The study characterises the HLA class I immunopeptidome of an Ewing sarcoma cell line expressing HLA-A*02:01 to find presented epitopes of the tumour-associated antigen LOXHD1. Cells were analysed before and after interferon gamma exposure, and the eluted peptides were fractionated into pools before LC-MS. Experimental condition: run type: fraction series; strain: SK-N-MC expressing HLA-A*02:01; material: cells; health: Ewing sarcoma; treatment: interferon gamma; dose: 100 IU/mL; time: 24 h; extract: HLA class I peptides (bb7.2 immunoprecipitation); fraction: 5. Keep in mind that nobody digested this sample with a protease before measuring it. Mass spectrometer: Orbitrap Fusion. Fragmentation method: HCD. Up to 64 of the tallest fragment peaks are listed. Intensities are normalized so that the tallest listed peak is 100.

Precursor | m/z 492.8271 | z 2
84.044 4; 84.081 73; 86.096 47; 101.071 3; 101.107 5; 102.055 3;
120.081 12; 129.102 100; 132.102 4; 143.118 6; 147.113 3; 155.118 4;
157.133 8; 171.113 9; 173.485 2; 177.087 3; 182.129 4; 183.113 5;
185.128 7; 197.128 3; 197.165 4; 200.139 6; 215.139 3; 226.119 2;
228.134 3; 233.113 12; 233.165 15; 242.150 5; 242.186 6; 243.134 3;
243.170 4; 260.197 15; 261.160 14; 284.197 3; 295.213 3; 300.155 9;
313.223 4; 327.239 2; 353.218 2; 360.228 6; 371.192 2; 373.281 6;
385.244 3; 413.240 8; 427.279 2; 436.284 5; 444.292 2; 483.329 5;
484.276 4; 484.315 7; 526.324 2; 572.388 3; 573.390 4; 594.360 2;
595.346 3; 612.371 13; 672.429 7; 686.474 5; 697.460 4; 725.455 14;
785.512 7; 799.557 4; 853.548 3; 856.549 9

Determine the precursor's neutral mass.
(m/z − 1.00728) × 2 = 983.640 Da.

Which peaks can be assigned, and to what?
y_1 132.102; y_2 260.197; y_3 373.281; y_6 672.429; y_7 785.512; y_8 856.549; b_2 200.139; b_3 313.223; b_5 483.329; b_6 612.371; b_7 725.455; b_8 853.548; b_8++ 427.279; y_2-H2O 242.186; y_2-NH3 243.170; b_2-H2O 182.129; b_2-NH3 183.113; b_3-H2O 295.213; b_4-NH3 353.218; b_5-H2O++ 233.165; b_6-H2O 594.360; b_6-NH3 595.346; a_1 101.107; a_7 697.460; p-NH3++ 484.315; int(AIG) 242.150; int(IGL) 284.197; int(GLE) 300.155; int(IGLE) 413.240; imm(E-H2O) 84.044; imm(K-NH3) 84.081; imm(L/I) 86.096; imm(E) 102.055

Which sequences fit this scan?
KAIGLEIKL
Estimated confidence: 0.99

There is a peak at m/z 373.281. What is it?
m/z 373.281 = y_3; the last 3 residues (IKL), charge 1+.

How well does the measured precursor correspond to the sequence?
The expected m/z is 492.8262, making the error +1.8 ppm.

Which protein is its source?
DNA (cytosine-5)-methyltransferase 1 (DNMT1, P26358), residues 1586 to 1594.

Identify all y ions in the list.
y1, y2, y3, y6, y7 and y8.